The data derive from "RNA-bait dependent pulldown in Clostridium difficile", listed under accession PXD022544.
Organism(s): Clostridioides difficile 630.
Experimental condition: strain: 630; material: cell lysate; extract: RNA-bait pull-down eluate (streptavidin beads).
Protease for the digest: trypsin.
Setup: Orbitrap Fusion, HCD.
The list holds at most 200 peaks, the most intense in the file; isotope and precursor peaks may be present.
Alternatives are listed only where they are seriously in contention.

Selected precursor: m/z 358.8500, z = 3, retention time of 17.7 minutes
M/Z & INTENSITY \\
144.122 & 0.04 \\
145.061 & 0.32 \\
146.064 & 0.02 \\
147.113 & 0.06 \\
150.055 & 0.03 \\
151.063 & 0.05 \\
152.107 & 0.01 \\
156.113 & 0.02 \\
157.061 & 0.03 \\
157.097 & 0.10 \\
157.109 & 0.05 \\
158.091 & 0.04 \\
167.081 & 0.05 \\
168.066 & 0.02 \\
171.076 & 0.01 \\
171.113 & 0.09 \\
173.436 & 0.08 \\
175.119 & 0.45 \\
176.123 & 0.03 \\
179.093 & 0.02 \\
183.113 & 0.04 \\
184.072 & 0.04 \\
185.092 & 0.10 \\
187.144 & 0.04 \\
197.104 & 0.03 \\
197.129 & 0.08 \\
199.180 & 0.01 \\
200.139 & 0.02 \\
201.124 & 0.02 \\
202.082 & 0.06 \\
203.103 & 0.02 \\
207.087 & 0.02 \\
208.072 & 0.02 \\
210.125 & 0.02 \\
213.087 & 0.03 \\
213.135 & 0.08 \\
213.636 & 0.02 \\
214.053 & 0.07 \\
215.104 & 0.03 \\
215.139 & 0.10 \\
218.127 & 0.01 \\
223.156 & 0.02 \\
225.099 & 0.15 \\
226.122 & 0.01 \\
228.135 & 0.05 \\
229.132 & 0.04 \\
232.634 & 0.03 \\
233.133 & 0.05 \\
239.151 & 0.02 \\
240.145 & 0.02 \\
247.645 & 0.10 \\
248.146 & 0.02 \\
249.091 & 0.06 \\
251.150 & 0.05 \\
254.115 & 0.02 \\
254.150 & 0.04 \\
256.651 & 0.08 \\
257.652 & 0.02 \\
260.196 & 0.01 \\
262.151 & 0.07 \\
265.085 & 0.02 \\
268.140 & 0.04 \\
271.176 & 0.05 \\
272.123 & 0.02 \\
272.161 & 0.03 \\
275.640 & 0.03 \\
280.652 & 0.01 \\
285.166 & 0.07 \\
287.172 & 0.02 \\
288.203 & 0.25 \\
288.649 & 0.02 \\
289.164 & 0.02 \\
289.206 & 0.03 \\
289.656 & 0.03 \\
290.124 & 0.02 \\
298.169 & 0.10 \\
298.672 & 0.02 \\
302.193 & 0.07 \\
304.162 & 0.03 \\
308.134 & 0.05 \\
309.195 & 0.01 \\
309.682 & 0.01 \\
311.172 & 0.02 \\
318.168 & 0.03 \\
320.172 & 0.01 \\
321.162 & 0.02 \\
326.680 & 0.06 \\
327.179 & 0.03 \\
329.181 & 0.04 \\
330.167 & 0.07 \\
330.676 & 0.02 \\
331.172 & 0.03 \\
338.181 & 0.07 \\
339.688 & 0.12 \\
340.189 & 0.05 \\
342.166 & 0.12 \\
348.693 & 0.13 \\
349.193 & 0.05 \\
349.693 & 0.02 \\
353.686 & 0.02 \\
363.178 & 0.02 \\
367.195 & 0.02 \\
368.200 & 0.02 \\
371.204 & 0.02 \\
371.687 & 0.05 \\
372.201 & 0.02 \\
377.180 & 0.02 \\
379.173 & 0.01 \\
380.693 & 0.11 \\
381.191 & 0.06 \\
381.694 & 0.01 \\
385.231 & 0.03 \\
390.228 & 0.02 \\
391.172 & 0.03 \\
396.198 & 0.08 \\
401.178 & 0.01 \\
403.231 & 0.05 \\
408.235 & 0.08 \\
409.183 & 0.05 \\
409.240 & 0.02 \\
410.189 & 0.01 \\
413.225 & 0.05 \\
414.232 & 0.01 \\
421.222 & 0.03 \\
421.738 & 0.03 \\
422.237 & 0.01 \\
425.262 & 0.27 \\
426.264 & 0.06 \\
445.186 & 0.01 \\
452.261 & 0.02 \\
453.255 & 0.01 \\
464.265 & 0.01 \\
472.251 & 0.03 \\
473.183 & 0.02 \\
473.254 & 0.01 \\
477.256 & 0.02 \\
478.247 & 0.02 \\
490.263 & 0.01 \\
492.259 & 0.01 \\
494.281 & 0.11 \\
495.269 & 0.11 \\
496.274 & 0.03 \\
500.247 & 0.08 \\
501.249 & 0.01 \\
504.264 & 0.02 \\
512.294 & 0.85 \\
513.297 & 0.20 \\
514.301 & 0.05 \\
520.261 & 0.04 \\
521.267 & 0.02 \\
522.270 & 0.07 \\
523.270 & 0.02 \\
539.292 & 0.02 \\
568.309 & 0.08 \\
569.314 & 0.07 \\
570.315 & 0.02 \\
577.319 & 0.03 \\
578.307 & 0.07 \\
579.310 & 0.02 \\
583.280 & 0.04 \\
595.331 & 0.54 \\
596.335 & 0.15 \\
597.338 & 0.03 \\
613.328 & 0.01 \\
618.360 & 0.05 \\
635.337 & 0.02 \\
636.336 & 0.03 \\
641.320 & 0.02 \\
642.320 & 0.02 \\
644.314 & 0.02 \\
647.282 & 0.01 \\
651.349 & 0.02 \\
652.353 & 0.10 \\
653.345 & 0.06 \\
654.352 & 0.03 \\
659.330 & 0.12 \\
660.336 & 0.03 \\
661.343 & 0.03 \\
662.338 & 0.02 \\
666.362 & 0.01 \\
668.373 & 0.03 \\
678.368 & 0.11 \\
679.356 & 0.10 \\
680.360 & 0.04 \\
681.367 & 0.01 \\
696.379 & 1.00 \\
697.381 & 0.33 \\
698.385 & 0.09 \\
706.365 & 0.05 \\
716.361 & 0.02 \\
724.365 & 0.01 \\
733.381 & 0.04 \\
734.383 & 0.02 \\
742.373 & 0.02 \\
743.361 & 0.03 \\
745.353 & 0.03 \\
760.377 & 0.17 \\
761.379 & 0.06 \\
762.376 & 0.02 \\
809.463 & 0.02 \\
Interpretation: SGGITM[+15.9949]SHLR
Probability correct: 99%
Modifications: oxidation on M6 | Formula: C43H75N15O15S | Theoretical neutral mass: 1073.5288 Da | Precursor mass error: -0.6 ppm | Protein match: Pyruvate:ferredoxin oxidoreductase (pfo, Q183B6) | Order not shown by the fragments: S1-G2
Peak identities: 175.12 [y1] | 288.20 [y2] | 425.26 [y3] | 213.14 [y3(2+)] | 512.29 [y4] | 256.65 [y4(2+)] | 659.33 [y5] | 330.17 [y5(2+)] | 760.38 [y6] | 380.69 [y6(2+)] | 145.06 [b2] | 202.08 [b3] | 157.11 [y1-H2O] | 158.09 [y1-NH3] | 271.18 [y2-NH3] | 408.24 [y3-NH3] | 494.28 [y4-H2O] | 495.27 [y4-NH3] | 247.65 [y4-H2O(2+)] | 595.33 [y5-CH4SO] | 641.32 [y5-H2O] | 298.17 [y5-CH4SO(2+)] | 321.16 [y5-H2O(2+)] | 696.38 [y6-CH4SO] | 742.37 [y6-H2O] | 348.69 [y6-CH4SO(2+)] | 371.69 [y6-H2O(2+)] | 809.46 [y7-CH4SO] | 184.07 [b3-H2O] | 228.14 [GGI internal] | 254.15 [GIT-H2O internal] | 272.16 [GIT internal] | 320.17 [SHL-H2O internal] | 329.18 [GGIT internal] | 338.18 [SHL internal] | 473.18 [TM[+15.9949]SH internal] | 146.06 [b2+i] | 176.12 [y1+i] | 213.64 [y3(2+)+i] | 248.15 [y4-H2O(2+)+i] | 289.21 [y2+i] | 298.67 [y5-CH4SO(2+)+i] | 349.19 [y6-CH4SO(2+)+i] | 349.69 [y6-CH4SO(2+)+2i] | 381.19 [y6(2+)+i] | 381.69 [y6(2+)+2i] | 409.24 [y3-NH3+i] | 426.26 [y3+i] | 496.27 [y4-NH3+i] | 513.30 [y4+i] | 514.30 [y4+2i] | 596.34 [y5-CH4SO+i] | 597.34 [y5-CH4SO+2i] | 660.34 [y5+i] | 697.38 [y6-CH4SO+i] | 698.39 [y6-CH4SO+2i] | 761.38 [y6+i] | 762.38 [y6+2i]